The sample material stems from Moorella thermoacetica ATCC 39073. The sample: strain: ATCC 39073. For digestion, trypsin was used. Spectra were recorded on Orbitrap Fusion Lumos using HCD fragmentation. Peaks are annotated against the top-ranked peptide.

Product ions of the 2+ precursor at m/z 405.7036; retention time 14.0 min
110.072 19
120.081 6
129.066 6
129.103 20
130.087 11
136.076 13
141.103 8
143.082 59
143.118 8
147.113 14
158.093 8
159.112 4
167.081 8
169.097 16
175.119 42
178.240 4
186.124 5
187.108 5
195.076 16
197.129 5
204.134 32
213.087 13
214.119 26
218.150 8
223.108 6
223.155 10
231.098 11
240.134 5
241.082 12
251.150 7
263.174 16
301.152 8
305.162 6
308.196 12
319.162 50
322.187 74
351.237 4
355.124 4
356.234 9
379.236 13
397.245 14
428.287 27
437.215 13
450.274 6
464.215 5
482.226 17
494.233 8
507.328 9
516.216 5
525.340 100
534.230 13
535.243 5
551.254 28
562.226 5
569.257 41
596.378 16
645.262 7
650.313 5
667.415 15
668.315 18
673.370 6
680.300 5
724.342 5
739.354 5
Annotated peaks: 143.08 [b2]; 319.16 [y3]; 569.26 [y5]; 204.13 [y2]; 129.10 [y1-H2O]; 482.23 [y4]; 147.11 [y1]; 136.08 [immonium Y]; 130.09 [y1-NH3]; 301.15 [y3-H2O]; 464.22 [y4-H2O]; 187.11 [y2-NH3]; 186.12 [y2-H2O]; 650.31 [y6-H2O]
Candidate: AAVSYN(deam)GK, high, 99%
PTMs: deamidation on N6; Formula: C35H55N9O13; Precursor error: +0.9 ppm; Matched intensity: 29%; Residues the ladder does not order: none